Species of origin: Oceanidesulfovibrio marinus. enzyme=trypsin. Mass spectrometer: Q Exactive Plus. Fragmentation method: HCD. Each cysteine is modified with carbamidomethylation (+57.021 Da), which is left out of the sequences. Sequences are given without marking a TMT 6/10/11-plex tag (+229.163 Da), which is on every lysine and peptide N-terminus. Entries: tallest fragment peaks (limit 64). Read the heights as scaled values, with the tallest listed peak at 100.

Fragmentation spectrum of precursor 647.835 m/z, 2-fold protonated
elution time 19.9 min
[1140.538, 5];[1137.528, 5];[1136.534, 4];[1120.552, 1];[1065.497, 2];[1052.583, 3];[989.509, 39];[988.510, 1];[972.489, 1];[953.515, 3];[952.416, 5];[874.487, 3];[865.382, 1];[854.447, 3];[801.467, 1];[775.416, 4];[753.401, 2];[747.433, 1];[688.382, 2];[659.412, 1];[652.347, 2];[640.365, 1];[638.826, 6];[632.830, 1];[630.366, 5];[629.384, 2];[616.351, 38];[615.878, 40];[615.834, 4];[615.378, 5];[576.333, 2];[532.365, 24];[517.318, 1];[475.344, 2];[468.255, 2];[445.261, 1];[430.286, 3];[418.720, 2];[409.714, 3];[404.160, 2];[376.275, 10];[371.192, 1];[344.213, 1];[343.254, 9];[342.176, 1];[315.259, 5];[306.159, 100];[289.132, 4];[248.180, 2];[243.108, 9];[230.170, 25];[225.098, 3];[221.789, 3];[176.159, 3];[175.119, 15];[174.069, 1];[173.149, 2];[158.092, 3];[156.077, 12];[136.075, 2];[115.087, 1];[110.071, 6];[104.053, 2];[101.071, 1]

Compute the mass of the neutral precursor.
Subtract 1.00728 from the m/z and multiply the result by 2: 1293.655 Da.

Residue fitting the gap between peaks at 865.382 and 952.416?
That is a gap of 87.034, so it matches serine (S) (residue mass 87.032).

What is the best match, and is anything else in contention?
{"LSSNGSVDMR": "very high, 99%"}

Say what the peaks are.
306.159 is y2; 989.509 is b8; 230.170 is intact tag; 175.119 is y1; 343.254 is b1; 638.826 is parent-H2O 2+; 952.416 is y9; 315.259 is a1; 289.132 is y2-NH3; 775.416 is b6; 430.286 is b2; 158.092 is y1-NH3; 874.487 is b7; 104.053 is immonium M; 688.382 is b5; 404.160 is y3-NH3; 1120.552 is b9; 517.318 is b3; 972.489 is b8-NH3; 865.382 is y8